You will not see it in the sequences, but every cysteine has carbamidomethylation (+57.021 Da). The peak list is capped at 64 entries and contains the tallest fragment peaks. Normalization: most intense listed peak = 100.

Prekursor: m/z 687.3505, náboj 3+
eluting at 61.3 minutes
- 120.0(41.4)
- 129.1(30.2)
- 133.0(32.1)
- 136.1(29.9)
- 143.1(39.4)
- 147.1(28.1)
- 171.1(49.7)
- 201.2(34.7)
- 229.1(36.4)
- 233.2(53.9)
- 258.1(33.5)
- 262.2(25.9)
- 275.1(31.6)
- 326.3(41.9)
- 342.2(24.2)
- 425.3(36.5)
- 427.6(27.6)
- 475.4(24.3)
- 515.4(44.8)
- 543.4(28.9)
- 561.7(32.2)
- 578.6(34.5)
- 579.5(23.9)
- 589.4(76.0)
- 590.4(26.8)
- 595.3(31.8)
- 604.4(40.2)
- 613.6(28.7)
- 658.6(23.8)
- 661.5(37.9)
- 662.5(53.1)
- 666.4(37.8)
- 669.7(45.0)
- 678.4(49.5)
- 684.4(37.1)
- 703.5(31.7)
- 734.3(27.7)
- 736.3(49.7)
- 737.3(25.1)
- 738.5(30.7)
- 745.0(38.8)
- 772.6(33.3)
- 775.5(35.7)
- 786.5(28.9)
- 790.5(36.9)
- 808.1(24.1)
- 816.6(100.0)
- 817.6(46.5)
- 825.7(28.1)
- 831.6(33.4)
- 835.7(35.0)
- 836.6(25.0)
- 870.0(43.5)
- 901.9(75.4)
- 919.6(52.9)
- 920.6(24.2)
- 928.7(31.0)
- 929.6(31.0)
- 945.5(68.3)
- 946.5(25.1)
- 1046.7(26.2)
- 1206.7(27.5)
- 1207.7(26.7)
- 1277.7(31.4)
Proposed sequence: VATSPVEVACTENLNSLQK (0.99)
PTMs: only the fixed ones
Elemental formula: C86H146N24O32S
Calculated monoisotopic mass: 2059.0256 Da
Precursor mass error: +2.0 ppm
Explained intensity: 33%
Backbone bonds with an ion: 11 of 18
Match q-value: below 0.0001
Protein match: Gpi16 subunit, GPI transamidase component protein (TGME49_308000, S8EMW6)
Precursor neutral mass: 2059.030 Da
Explained peaks:
y_1-H2O 129.1
a_2 143.1
y_1 147.1
b_2 171.1
y_2 275.1
b_4-NH3 342.2
b_9++ 427.6
y_4 475.4
y_5 589.4
y_5 isotope 590.4
b_7 684.4
b_14++ 736.3
y_7 816.6
y_7 isotope 817.6
y_8 945.5
y_8 isotope 946.5
y_9 1046.7
y_10 1206.7
y_11 1277.7

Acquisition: Organism of origin: Toxoplasma gondii. Protein digestion was performed with trypsin. Spectrometer: Orbitrap Eclipse. Low-resolution MS/MS; allow 0.5 m/z on fragment masses.